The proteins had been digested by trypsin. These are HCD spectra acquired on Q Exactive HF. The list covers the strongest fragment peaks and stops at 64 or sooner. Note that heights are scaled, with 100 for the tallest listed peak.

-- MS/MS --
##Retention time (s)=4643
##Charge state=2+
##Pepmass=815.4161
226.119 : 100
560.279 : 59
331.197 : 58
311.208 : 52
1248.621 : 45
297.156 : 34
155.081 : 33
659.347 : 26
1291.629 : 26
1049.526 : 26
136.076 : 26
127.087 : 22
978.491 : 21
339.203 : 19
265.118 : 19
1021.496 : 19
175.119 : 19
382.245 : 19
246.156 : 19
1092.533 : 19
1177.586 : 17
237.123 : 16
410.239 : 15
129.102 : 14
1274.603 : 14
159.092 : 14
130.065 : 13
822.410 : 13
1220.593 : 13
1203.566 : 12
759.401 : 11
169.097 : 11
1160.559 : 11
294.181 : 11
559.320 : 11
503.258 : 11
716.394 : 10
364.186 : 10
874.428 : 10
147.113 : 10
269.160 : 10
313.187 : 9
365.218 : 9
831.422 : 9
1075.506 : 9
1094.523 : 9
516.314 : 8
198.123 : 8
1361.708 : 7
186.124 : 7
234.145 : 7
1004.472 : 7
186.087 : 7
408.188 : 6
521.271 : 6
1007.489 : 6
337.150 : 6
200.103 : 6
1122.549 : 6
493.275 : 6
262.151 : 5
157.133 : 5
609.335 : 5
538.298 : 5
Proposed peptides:
#1 GPAIAQAFDAEGK(carb)PSK	85%
Chemical formula: C71H112N20O24
Calculated mass: 1628.8158 Da
Precursor mass error: +1.1 ppm
Residues whose order the peaks leave open: G1-P2, A10-E11, G12-K13
Peak annotations: 147.11 -> y1, 234.15 -> y2, 331.20 -> y3, 559.32 -> y5, 759.40 -> y7, 874.43 -> y8, 1021.50 -> y9, 1092.53 -> y10, 1220.59 -> y11, 1291.63 -> y12, 155.08 -> b2, 226.12 -> b3, 339.20 -> b4, 410.24 -> b5, 538.30 -> b6, 609.34 -> b7, 129.10 -> y1-H2O, 313.19 -> y3-H2O, 1004.47 -> y9-NH3, 1075.51 -> y10-NH3, 1203.57 -> y11-NH3, 1274.60 -> y12-NH3, 521.27 -> b6-NH3, 127.09 -> a2, 198.12 -> a3, 311.21 -> a4, 382.25 -> a5, 169.10 -> int PA, 200.10 -> int AQ, 269.16 -> int K(carb)P